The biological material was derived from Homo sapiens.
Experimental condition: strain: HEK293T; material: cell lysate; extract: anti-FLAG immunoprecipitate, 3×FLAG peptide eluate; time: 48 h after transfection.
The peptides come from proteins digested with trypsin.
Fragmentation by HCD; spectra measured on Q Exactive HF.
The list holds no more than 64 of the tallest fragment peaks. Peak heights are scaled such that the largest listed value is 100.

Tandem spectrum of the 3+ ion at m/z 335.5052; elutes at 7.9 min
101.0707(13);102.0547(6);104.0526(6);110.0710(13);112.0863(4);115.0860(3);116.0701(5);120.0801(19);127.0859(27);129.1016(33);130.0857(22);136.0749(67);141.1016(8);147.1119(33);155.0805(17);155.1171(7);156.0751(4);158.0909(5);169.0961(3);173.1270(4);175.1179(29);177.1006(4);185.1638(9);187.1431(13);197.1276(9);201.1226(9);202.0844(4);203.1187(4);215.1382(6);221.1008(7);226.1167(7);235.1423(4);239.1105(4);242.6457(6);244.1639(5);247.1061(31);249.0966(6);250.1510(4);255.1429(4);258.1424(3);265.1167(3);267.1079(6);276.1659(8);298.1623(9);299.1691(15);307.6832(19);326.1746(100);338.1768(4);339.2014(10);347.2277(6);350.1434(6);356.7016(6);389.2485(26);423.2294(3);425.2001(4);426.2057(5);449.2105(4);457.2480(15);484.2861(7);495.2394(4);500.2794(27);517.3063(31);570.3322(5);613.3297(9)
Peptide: EYVEHTVK
ID confidence: 99%
Modified residues: none
Molecular formula: C45H69N11O15
Monoisotopic mass: 1003.4975 Da
Explained intensity: 27%
Protein: DnaJ homolog subfamily C member 8 (DNAJC8, O75937)
Organism: Homo sapiens
Neutral mass: 1003.494 Da
Residues whose order the peaks leave open: E1-Y2, T6-V7
Matched peaks: 102.05 a1 | 110.07 immonium H | 129.10 y1-H2O | 130.09 y1-NH3 | 136.07 immonium Y | 147.11 y1 | 242.65 y4²⁺ | 265.12 a2 | 298.16 y5-H2O²⁺ | 347.23 y3 | 356.70 y6²⁺ | 484.29 y4 | 613.33 y5